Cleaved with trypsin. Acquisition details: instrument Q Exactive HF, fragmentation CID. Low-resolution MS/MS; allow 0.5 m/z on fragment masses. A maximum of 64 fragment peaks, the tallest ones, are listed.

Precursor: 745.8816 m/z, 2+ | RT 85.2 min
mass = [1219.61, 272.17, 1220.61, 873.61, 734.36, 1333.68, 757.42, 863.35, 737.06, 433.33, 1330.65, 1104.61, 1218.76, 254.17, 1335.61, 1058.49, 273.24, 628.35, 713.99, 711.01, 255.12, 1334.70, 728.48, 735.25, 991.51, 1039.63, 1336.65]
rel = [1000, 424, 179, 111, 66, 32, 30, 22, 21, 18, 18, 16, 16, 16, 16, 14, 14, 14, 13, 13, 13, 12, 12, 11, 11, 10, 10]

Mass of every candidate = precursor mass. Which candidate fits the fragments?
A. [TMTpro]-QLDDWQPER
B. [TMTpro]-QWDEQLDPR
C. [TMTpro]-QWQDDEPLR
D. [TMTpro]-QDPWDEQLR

B - [TMTpro]-QWDEQLDPR. The b and y ions that match come to 2 for A, 10 for B, 2 for C and 3 for D.

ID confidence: 99%
Peaks accounted for:
  1219.61 b7
  272.17 y2
  1220.61 b7 M+1
  734.36 b3
  757.42 y6
  863.35 b4
  737.06 parent-H2O++
  433.33 b1
  1104.61 b6
  254.17 y2-H2O
  735.25 b3 M+1
  991.51 b5